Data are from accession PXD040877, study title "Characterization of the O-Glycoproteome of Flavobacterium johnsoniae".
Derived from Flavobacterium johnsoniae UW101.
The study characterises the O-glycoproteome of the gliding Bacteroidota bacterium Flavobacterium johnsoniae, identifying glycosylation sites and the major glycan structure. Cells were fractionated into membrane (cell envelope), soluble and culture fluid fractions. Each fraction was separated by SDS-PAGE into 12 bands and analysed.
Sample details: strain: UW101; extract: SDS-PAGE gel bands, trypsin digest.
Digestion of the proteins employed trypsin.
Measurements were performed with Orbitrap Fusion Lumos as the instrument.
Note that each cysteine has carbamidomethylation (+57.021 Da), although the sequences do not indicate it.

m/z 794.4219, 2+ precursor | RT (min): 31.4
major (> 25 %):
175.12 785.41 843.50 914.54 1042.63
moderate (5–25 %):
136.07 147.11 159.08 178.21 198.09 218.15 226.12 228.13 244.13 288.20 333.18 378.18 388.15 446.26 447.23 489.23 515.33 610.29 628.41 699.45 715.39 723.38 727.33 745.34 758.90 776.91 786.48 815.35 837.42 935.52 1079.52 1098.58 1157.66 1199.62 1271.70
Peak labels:
ion	m/z
y1 +R	175.12
y2 +L	288.20
y4 +NL	515.33
y5 +L	628.41
y6 +A	699.45
y7 +S	786.48
y8 +G	843.50
y9 +A	914.54
y10 +K	1042.63
y11 +D	1157.66
y12 +N	1271.70
y14++ +GT	715.39
y15++ +S	758.90
b2 +AS	159.08
b8	745.34
b3-H2O	198.09
b8-H2O	727.33
int. LN	228.13
int. DK	244.13
int. GTND	388.15
First choice: ASGTNDKAGSALNLLR, almost certain
Mods: none | Chemical formula: C65H114N22O24 | Calculated monoisotopic mass: 1586.8376 Da | Matched intensity: 66% | Cleavages seen: 13 of 15 | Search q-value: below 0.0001 | Protein: L-glutamate gamma-semialdehyde dehydrogenase (Fjoh_1753, A5FJ30) | Residues: 503-518 | Observed mass: 1586.829 Da | Residues whose order the peaks leave open: G3-T4, N13-L14
Apparently also in the isolation window: SGDKTYYVQVIDAK (2+, m/z 793.90): y1 147.11, y2 218.15, y3 333.18, y4 446.26, b5 489.23, b7 815.35, y8 935.52, y9 1098.58, y10 1199.62